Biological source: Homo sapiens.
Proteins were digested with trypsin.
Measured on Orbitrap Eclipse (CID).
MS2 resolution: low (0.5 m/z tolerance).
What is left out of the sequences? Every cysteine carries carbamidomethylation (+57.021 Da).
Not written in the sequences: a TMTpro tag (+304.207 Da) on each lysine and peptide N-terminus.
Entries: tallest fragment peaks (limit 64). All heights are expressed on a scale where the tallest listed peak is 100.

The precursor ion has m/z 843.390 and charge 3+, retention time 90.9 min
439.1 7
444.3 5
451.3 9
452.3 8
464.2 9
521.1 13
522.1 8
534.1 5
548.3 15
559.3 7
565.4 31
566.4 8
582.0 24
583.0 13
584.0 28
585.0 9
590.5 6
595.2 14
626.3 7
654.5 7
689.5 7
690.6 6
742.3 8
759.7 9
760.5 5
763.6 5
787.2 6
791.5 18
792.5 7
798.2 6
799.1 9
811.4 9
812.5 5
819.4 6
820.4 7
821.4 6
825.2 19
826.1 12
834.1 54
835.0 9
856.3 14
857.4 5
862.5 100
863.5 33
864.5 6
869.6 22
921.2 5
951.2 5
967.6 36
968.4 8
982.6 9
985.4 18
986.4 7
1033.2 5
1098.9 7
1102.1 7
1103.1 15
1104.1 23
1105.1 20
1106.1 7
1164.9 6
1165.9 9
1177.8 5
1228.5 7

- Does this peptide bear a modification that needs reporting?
  None.

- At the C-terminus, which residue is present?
  Arginine (R).

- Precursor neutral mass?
  The m/z less the proton mass (1.00728), all multiplied by 3, is 2527.148 Da.

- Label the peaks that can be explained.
  464.2 (y3), 595.2 (y4), 742.3 (y5), 856.3 (y6), 985.4 (y7), 1228.5 (y9), 834.1 (y13(2+)), 869.6 (y14(2+)), 982.6 (y16(2+)), 565.4 (b2), 791.5 (b4), 862.5 (b5), 967.6 (b14(2+)), 1033.2 (b15(2+)), 1104.1 (b16-18(2+)), 566.4 (b2 13C), 792.5 (b4 13C), 857.4 (y6 13C), 863.5 (b5 13C), 986.4 (y7 13C)

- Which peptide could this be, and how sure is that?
  FIPEAPPEDGWENFMCER [0.99]

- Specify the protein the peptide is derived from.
  ATP-dependent 6-phosphofructokinase, liver type (PFKL, P17858), residues 229 to 246.

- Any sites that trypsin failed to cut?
  No missed sites.

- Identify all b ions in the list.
  b2, b4, b5, b14 and b15.

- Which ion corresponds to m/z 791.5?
  At m/z 791.5 the ion is b4, which denotes the first 4 residues (FIPE), charge 1+.